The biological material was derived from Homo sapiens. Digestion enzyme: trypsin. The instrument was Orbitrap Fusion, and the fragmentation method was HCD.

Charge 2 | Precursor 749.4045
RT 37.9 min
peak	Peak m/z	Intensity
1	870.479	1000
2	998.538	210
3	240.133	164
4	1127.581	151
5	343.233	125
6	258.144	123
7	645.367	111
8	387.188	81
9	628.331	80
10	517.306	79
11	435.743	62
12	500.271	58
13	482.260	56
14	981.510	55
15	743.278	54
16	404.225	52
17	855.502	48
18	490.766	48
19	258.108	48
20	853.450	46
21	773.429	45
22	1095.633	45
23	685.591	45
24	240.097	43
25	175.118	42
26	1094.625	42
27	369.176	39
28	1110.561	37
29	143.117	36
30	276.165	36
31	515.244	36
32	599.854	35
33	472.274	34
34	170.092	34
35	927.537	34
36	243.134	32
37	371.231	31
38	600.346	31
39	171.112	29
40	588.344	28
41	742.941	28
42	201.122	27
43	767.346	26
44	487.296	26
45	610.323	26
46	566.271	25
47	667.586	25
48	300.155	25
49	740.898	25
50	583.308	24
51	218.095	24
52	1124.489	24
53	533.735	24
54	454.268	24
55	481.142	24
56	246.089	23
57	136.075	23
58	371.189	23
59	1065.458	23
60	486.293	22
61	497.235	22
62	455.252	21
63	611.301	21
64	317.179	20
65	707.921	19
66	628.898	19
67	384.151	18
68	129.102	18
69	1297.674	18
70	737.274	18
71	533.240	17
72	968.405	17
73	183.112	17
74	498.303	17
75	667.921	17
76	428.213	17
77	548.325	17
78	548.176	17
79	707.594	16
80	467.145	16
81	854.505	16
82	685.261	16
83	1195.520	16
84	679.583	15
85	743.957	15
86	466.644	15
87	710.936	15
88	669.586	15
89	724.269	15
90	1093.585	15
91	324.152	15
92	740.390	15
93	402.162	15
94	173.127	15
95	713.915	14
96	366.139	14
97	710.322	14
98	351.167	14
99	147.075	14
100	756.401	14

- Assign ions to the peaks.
  175.118 → y1 +R
276.165 → y2 +T
404.225 → y3 +Q
517.306 → y4 +L
588.344 → y5 +A
645.367 → y6 +G
773.429 → y7 +Q
870.479 → y8 +P
435.743 → y8(2+)
998.538 → y9 +Q
1127.581 → y10 +E
1297.674 → y12 +GL
201.122 → b2 +LS
258.144 → b3 +G
371.231 → b4 +L
500.271 → b5 +E
628.331 → b6 +Q
853.450 → b8 +PQ
981.510 → b10 +GA
756.401 → y7-NH3
490.766 → y9-H2O(2+)
1110.561 → y10-NH3
183.112 → b2-H2O
240.133 → b3-H2O
482.260 → b5-H2O
610.323 → b6-H2O
611.301 → b6-NH3
173.127 → a2
343.233 → a4
472.274 → a5
740.390 → precursor-H2O(2+)
740.898 → precursor-NH3(2+)
143.117 → int(GL-CO)
171.112 → int(GL)
240.097 → int(EQ-H2O)
243.134 → int(LE)
258.108 → int(EQ)
300.155 → int(GLE)
387.188 → int(SGLE)
428.213 → int(GLEQ)

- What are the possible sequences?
    LSGLEQPQGALQTR | 0.99